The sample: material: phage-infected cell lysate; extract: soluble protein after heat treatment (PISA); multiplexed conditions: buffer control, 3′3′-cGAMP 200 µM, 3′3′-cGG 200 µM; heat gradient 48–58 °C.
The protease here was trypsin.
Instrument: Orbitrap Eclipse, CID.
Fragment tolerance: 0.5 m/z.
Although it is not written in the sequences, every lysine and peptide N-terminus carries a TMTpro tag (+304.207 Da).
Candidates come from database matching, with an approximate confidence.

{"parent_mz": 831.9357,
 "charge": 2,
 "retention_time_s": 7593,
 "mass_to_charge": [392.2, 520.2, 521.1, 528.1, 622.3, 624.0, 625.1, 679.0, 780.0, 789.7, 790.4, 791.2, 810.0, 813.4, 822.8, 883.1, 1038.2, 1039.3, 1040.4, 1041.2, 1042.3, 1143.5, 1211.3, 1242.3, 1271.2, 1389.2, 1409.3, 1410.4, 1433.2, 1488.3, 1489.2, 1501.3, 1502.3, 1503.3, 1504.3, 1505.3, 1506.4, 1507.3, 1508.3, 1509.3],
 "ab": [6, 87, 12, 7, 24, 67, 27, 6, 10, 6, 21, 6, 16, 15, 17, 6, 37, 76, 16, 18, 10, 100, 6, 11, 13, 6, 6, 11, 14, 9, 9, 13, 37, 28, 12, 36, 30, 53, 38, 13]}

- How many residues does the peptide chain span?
  Length: 12 residues.

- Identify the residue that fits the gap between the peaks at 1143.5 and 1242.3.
  Peak-to-peak difference 98.8; matches valine (V), residue mass 99.1.

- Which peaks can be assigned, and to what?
  520.2 = y4; 883.1 = y7 +TFD; 1041.2 = y9 +GT; 392.2 = b1 +S; 622.3 = b3 +TE; 679.0 = b4 +G; 780.0 = b5 +T; 1143.5 = b8 +TFD; 1242.3 = b9 +V; 822.8 = precursor-H2O++; 521.1 = y4 13C; 1042.3 = y9 13C

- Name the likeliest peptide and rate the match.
  STEGTTFDVFVR, near certain

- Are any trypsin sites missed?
  It has none.

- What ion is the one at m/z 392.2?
  The ion b1 gives the peak at m/z 392.2; it corresponds to the first residue (S), charge 1+.

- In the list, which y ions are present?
  y4, y7 and y9.

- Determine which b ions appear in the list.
  b1, b3, b4, b5, b8 and b9.